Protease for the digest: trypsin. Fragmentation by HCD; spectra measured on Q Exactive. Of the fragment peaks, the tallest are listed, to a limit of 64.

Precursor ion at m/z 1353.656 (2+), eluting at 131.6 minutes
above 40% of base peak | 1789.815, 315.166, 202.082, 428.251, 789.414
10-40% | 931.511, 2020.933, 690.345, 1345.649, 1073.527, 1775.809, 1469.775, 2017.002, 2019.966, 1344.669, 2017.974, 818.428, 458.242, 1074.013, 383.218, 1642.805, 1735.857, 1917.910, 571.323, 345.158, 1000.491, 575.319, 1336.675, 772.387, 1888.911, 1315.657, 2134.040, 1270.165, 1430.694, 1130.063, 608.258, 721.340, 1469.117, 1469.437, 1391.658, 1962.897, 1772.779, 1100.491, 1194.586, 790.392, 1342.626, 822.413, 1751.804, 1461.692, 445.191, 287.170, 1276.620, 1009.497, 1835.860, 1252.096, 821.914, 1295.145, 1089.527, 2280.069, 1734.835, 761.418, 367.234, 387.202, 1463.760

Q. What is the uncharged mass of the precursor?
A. 2705.297 Da [(m/z − 1.00728) × 2].

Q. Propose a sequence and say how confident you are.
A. SNIIFDVKPWDDETDLKELENSV
Reliability: 99%

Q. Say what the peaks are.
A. 1789.815 y15; 315.166 b3; 202.082 b2; 428.251 b4; 789.414 b7; 931.511 y8; 690.345 b6; 1073.527 b18++; 1775.809 b15; 2017.002 b17; 1344.669 parent-H2O++; 818.428 y7; 1917.910 y16; 1000.491 b17-NH3++; 575.319 b5; 772.387 b7-NH3; 1888.911 b16; 1315.657 b11; 1430.694 b12; 1130.063 b19++; 1391.658 y12; 1772.779 y15-NH3; 1194.586 b20++; 287.170 a3; 1276.620 y11; 761.418 a7

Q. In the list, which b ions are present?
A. b2, b3, b4, b5, b6, b7, b11, b12, b15, b16, b17, b18, b19 and b20.